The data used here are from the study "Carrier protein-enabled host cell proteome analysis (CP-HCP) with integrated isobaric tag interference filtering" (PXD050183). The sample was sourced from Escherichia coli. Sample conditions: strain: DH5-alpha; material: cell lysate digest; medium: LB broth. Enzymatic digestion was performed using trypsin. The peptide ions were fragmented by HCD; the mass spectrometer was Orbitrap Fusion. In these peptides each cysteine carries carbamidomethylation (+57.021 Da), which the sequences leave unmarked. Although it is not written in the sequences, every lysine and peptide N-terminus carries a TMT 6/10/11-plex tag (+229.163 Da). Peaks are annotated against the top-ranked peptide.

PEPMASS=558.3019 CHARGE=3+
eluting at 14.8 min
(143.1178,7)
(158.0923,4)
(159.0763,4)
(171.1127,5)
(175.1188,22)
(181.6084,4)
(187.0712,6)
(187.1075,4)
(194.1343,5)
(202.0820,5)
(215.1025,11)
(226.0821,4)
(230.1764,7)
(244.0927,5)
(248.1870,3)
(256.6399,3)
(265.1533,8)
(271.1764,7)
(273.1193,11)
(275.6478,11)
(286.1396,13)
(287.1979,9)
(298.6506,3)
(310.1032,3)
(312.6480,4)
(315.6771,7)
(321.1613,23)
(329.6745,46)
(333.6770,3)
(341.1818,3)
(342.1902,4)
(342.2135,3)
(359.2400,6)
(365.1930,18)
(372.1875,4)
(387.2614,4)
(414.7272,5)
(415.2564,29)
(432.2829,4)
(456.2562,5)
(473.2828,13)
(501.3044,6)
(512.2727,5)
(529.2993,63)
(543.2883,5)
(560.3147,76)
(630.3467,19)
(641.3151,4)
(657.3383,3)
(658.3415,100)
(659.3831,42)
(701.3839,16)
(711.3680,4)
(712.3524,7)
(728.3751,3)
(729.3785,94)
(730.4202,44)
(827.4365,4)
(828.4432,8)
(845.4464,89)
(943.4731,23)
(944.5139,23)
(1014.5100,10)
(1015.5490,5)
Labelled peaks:
175.1188 y1 +R
359.2400 y3 +AI
473.2828 y4 +N
560.3147 y5 +S
659.3831 y6 +V
730.4202 y7 +A
845.4464 y8 +D
944.5139 y9 +V
1015.5490 y10 +A
415.2564 b2 +GQ
529.2993 b3 +N
658.3415 b4 +E
729.3785 b5 +A
828.4432 b6 +V
943.4731 b7 +D
1014.5100 b8 +A
158.0923 y1-NH3
271.1764 y2-NH3
342.2135 y3-NH3
456.2562 y4-NH3
543.2883 y5-NH3
827.4365 y8-H2O
512.2727 b3-NH3
641.3151 b4-NH3
711.3680 b5-H2O
712.3524 b5-NH3
387.2614 a2
501.3044 a3
143.1178 internal AV-CO
159.0763 internal DA-CO
171.1127 internal AV
187.0712 internal DA
187.1075 internal VS
202.0820 internal SN
215.1025 internal VD
226.0821 internal NE-H2O
244.0927 internal NE
273.1193 internal SNA
286.1396 internal AVD
372.1875 internal AVSN
ID: GQNEAVDAVSNAIR - firm, 99%
Bonds covered: 11 of 13 | Protein: Chaperone protein ClpB (clpB, P63285) | Protein positions: 572-585 | Protein's organism: Escherichia coli | Precursor neutral mass: 1671.884 Da | Termini: one end was not made by the enzyme